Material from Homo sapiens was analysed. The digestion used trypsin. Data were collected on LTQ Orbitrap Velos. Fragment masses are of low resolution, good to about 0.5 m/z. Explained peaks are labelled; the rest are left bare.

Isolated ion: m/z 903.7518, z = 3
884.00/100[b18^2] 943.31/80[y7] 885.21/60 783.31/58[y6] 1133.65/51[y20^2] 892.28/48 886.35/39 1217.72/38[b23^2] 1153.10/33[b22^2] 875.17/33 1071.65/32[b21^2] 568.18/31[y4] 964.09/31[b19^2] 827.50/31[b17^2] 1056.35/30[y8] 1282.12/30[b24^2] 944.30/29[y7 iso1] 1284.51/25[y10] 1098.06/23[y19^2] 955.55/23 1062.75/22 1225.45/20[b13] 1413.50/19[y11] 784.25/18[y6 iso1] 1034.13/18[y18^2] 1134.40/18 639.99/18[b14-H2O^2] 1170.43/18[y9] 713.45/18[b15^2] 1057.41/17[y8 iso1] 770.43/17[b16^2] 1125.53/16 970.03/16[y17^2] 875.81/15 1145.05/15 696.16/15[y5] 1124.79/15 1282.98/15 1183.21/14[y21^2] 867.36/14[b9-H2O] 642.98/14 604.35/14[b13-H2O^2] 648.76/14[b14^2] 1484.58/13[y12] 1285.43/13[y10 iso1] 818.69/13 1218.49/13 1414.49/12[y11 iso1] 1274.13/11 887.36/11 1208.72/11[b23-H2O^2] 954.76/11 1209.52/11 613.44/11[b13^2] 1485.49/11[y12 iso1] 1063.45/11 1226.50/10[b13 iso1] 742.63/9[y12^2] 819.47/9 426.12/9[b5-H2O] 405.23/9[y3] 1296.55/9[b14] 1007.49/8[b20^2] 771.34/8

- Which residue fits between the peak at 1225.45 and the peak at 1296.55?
  With a residue mass of 71.04, alanine (A) matches the gap of 71.10.

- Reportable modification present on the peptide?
  Yes, list carbamidomethylation on C19.

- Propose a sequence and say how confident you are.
  GDATVAQKNPGSVAENNLC(+57.02)SQYEEK (very strong, 99%)

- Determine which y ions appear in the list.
  y3, y4, y5, y6, y7, y8, y9, y10, y11, y12, y17, y18, y19, y20 and y21.

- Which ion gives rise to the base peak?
  The m/z 884.00 peak is b18^2, meaning the first 18 residues (GDATVAQKNPGSVAENNL), charge 2+.

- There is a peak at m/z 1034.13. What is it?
  What appears at m/z 1034.13 is y18^2, namely the last 18 residues (KNPGSVAENNLCSQYEEK), charge 2+.

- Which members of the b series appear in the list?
  b13, b14, b15, b16, b17, b18, b19, b20, b21, b22, b23 and b24.